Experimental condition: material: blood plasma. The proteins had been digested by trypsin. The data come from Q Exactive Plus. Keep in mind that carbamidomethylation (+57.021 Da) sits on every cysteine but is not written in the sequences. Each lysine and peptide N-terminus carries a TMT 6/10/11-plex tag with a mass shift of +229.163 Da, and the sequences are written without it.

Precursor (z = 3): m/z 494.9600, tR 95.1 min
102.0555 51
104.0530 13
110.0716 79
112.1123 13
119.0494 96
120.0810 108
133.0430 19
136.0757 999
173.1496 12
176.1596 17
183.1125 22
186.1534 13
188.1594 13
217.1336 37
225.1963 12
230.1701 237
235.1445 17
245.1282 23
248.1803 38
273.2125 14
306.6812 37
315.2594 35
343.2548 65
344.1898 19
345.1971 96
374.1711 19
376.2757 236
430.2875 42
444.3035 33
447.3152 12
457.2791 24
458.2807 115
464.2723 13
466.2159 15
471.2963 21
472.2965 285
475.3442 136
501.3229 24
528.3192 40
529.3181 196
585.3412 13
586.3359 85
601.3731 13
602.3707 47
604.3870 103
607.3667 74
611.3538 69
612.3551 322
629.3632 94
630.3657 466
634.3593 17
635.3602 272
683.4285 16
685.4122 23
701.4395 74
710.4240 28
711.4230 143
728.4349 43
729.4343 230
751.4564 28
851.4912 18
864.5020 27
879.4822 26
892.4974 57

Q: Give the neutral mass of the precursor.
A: 1481.858 Da, i.e. (m/z − 1.00728) × 3.

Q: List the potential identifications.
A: {"IEYPFEVK": "very strong"}

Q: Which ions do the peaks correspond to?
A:
E immonium: 102.06
F immonium: 120.08
Y immonium: 136.08
internal-PF-CO: 217.13
tag ion: 230.17
internal-PF: 245.13
a1: 315.26
b1: 343.25
internal-PFE: 374.17
y1: 376.28
a2: 444.30
b2: 472.30
y2: 475.34
y3: 604.39
a3: 607.37
b3: 635.36
y4: 751.46
a5: 851.49
b5: 879.48

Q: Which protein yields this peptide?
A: Pregnancy zone protein (A0A8C0SXM7), residues 216 to 223 (not unique: other genes encoding it, 8).